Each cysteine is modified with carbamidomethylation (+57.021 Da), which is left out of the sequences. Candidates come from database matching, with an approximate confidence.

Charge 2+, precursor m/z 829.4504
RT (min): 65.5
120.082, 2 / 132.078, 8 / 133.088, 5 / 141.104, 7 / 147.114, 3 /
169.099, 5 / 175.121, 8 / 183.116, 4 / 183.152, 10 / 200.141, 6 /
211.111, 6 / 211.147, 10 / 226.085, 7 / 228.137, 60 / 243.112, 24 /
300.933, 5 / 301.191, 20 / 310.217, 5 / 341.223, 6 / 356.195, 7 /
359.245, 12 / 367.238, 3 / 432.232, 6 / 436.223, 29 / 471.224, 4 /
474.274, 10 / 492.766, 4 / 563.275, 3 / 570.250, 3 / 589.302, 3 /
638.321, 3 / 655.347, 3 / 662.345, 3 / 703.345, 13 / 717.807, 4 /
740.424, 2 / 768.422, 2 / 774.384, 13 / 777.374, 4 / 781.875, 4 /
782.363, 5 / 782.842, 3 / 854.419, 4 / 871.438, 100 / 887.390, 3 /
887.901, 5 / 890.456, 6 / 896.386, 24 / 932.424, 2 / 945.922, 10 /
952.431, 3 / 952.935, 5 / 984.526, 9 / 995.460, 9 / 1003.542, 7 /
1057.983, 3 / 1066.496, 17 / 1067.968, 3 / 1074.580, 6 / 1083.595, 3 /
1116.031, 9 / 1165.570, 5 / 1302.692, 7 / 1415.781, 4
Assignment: NQIDLAILDVMMPGK (confidence 0.99)
Elemental formula: C72H124N18O22S2 | Calculated mass: 1656.8579 Da | Share of listed intensity explained: 20% | Bonds covered: 12 of 14 | Source protein: Heme response regulator HssR (RAK27_06165, A0AAW9JP44) | Organism: Carnobacterium maltaromaticum | Neutral mass: 1656.886 Da | Residues the ladder does not order: N1-Q2, P13-G14
Peak assignments: y1 +K = 147.114, y3 +PG = 301.191, y4 +M = 432.232, y5 +M = 563.275, y6 +V = 662.345, y7 +D = 777.374, y8 +L = 890.456, y9 +I = 1003.542, y10 +A = 1074.580, y12 +DL = 1302.692, y13 +I = 1415.781, b2 +NQ = 243.112, b3 +I = 356.195, b4 +D = 471.224, b6 +LA = 655.347, b2-NH3 = 226.085, b6-NH3 = 638.321

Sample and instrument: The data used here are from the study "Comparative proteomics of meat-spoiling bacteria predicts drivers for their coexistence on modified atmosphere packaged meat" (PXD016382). Sample details: material: bacterial cells; medium: meat simulation medium; time: exponential growth phase. The sample was digested using trypsin. Fragmentation was carried out by HCD, with Q Exactive HF-X as the instrument.